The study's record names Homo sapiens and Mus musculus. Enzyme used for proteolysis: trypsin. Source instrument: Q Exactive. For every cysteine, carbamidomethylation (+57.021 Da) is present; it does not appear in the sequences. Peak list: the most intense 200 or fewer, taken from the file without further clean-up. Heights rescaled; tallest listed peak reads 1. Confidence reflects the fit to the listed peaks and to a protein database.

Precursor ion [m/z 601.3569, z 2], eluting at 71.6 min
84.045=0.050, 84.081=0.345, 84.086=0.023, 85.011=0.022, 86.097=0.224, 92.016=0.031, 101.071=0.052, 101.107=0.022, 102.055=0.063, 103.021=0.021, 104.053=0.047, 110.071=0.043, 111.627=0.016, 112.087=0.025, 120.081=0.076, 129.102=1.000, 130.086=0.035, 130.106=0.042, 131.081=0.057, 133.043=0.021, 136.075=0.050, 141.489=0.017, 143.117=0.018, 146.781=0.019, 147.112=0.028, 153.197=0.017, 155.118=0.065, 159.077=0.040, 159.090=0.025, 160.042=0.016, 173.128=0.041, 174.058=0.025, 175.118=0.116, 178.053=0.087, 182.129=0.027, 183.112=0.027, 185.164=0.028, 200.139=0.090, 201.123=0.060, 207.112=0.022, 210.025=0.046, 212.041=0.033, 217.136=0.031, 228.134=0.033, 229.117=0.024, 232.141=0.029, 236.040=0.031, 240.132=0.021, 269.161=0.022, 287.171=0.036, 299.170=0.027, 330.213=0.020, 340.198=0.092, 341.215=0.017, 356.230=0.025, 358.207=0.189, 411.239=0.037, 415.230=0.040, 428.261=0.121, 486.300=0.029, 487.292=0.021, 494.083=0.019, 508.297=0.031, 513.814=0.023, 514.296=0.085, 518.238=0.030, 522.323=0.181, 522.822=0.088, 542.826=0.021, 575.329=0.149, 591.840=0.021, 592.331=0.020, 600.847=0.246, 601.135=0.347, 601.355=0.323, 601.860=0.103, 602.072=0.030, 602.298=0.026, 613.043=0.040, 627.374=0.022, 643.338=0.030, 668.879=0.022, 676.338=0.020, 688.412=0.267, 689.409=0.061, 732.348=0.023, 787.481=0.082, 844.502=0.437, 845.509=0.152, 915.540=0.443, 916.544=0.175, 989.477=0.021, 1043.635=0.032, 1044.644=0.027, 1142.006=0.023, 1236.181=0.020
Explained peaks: 175.118 = y1+, 232.141 = y2+, 428.261 = y4+, 575.329 = y5+, 688.412 = y6+, 787.481 = y7+, 844.502 = y8+, 915.540 = y9+, 1043.635 = y10+, 522.323 = y10++, 159.077 = b2+, 287.171 = b3+, 358.207 = b4+, 415.230 = b5+, 514.296 = b6+, 411.239 = y4-NH3+, 269.161 = b3-H2O+, 340.198 = b4-H2O+, 131.081 = a2+, 330.213 = a4+, 486.300 = a6+, 601.355 = precursor++, 200.139 = internal AK, 228.134 = internal AGV, 341.215 = internal AGVI, 356.230 = internal KAGV, 84.081 = imm(K-NH3), 86.097 = imm(L/I), 101.107 = imm(K), 112.087 = imm(R-NH3), 120.081 = imm(F), 522.822 = y10++ isotope, 601.860 = precursor++ isotope, 689.409 = y6+ isotope, 845.509 = y8+ isotope, 916.544 = y9+ isotope, 1044.644 = y10+ isotope
Putative IDs:
1. SAKAGVIFPVGR	very strong, 99%
Modified residues: none; Chemical formula: C55H92N16O14; Calculated mass: 1200.6979 Da; Mass error: +1.1 ppm; Share of listed intensity explained: 56%; Bonds covered: 9 of 11; Neutral mass: 1200.699 Da; Order taken from the database: S1-A2, P9-V10